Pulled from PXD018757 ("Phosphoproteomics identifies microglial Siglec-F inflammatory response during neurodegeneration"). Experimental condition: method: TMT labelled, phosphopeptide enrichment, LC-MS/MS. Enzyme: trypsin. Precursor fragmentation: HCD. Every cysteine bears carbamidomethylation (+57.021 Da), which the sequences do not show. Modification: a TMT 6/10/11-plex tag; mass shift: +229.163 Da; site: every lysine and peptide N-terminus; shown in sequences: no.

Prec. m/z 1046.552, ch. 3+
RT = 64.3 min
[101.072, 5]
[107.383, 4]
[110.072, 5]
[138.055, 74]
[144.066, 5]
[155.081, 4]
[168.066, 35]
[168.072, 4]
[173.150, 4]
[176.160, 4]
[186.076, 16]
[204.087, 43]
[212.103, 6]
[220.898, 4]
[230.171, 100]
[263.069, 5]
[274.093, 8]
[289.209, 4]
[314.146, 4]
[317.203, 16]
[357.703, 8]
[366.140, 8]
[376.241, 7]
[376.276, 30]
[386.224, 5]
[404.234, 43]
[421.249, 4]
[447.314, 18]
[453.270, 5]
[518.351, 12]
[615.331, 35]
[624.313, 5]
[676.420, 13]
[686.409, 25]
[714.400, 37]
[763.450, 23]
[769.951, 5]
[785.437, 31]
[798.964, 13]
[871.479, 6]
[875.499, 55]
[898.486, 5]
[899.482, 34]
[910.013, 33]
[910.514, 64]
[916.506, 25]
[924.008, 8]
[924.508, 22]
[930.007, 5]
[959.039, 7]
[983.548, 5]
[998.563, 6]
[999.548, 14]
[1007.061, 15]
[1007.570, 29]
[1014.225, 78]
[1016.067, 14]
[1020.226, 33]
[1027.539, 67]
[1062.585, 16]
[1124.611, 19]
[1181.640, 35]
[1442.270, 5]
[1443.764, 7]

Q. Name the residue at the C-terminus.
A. Lysine, written K.

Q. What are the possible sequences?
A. SSPNVANQPPS(+79.97)PGGKGPYTSGTAAK
Conf.: 99%

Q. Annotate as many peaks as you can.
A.
| m/z | ion |
|---|---|
| 101.07 | immonium Q |
| 155.08 | internal PG |
| 212.10 | internal PN |
| 230.17 | cleaved tag |
| 289.21 | a1 |
| 314.15 | internal ANQ |
| 317.20 | b1 |
| 376.24 | a2 |
| 376.28 | y1 |
| 386.22 | b2-18 |
| 404.23 | b2 |
| 447.31 | y2 |
| 518.35 | y3 |
| 615.33 | b4 |
| 624.31 | internal PNVANQ |
| 676.42 | y5 |
| 686.41 | a5 |
| 714.40 | b5 |
| 763.45 | y6 |
| 769.95 | y11^2+ |
| 785.44 | b6 |
| 871.48 | a7 |
| 875.50 | y14^2+ |
| 899.48 | b7 |
| 910.01 | y15-98^2+ |
| 910.51 | y15-98^2+ M+1 |
| 930.01 | b15-98^2+ |
| 999.55 | a8 |
| 1027.54 | b8 |
| 1181.64 | y10 |